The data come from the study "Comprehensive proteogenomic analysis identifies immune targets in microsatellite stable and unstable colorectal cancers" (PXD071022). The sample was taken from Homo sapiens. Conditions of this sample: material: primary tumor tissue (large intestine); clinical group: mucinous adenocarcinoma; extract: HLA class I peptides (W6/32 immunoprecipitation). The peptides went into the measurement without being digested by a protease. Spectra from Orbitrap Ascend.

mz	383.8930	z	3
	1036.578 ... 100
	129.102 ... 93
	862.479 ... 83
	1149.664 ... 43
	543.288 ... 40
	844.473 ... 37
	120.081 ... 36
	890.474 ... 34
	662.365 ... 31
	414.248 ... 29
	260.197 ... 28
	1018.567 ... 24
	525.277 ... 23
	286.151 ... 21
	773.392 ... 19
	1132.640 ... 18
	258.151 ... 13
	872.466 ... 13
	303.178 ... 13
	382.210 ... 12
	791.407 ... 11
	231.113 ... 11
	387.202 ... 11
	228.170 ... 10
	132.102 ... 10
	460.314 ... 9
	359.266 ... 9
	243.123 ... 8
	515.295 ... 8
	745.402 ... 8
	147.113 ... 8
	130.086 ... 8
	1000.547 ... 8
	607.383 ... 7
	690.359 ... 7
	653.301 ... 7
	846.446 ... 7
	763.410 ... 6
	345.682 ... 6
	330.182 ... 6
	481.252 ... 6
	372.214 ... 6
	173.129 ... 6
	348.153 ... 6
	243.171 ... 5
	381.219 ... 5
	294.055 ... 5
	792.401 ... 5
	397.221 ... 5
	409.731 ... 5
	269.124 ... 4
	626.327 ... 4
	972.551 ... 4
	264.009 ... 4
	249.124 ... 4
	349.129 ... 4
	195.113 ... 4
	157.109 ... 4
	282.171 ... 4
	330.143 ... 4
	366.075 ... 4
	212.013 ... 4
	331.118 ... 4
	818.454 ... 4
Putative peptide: REKEFTVKI, almost certain
Modifications: none | Elemental formula: C52H88N14O15 | Theoretical neutral mass: 1148.6554 Da | Protein's organism: Homo sapiens | Neutral mass: 1148.657 Da | Order not shown by the fragments: R1-E2
Peak annotations: 120.081 imm F; 132.102 y1; 243.171 y2-NH3; 260.197 y2; 269.124 b2-NH3; 286.151 b2; 345.682 b5²⁺; 359.266 y3; 387.202 b6-H2O²⁺; 397.221 b3-NH3; 414.248 b3; 460.314 y4; 515.295 a4; 525.277 b4-H2O; 543.288 b4; 607.383 y5; 662.365 a5; 690.359 b5; 763.410 a6; 773.392 b6-H2O; 791.407 b6; 862.479 a7; 872.466 b7-H2O; 890.474 b7; 1018.567 b8; 1149.664 p